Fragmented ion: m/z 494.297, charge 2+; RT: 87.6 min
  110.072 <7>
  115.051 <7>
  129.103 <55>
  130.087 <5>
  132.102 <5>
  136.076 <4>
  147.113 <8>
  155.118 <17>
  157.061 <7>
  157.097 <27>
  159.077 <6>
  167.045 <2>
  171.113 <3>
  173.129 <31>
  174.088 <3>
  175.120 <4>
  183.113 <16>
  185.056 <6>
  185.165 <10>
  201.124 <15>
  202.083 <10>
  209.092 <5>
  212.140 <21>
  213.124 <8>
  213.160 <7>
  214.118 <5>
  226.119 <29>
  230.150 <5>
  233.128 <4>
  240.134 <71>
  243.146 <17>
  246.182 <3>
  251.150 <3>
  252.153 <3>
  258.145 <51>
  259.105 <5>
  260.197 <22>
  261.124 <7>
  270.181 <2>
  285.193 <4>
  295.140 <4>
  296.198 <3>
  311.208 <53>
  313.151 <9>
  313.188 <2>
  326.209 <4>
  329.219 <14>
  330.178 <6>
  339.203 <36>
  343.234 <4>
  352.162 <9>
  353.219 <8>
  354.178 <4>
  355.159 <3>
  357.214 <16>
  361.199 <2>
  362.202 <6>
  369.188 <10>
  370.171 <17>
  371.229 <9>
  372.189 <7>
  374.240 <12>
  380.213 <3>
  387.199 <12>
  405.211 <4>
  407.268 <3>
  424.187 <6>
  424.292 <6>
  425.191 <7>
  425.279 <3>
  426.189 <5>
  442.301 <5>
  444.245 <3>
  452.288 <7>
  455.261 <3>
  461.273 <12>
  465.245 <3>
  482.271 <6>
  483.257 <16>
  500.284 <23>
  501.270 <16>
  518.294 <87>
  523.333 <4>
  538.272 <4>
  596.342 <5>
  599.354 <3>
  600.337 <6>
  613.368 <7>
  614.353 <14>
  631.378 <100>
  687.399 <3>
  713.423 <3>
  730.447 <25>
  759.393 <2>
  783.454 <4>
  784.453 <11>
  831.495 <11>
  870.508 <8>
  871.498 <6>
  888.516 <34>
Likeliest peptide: VGTVIGSNKL [99%]
PTMs: none; Molecular formula: C43H78N12O14; Monoisotopic mass: 986.5760 Da; Taxon: Homo sapiens
Fragment assignments:
129.103,a2
132.102,y1
157.097,b2
159.077,internal GT
171.113,internal IG
173.129,internal TV-28
174.088,internal SN-28
183.113,internal TV-18
185.165,internal VI-28
201.124,internal TV
202.083,internal SN
213.160,internal VI
230.150,a3
240.134,b3-18
243.146,internal NK
258.145,b3
259.105,internal GSN
260.197,y2
270.181,internal VIG
329.219,a4
330.178,internal SNK
339.203,b4-18
357.214,b4
371.229,internal GTVI
372.189,internal IGSN
374.240,y3
387.199,internal GSNK
444.245,y4-17
452.288,b5-18
461.273,y4
500.284,y5-18
501.270,y5-17
518.294,y5
596.342,b7-18
613.368,y6-18
614.353,b7
631.378,y6
713.423,y7-17
730.447,y7
831.495,y8
870.508,y9-18
871.498,y9-17
888.516,y9

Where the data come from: Sample from Homo sapiens. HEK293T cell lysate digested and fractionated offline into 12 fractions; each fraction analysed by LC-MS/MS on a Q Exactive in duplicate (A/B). Which fragmentation method? HCD.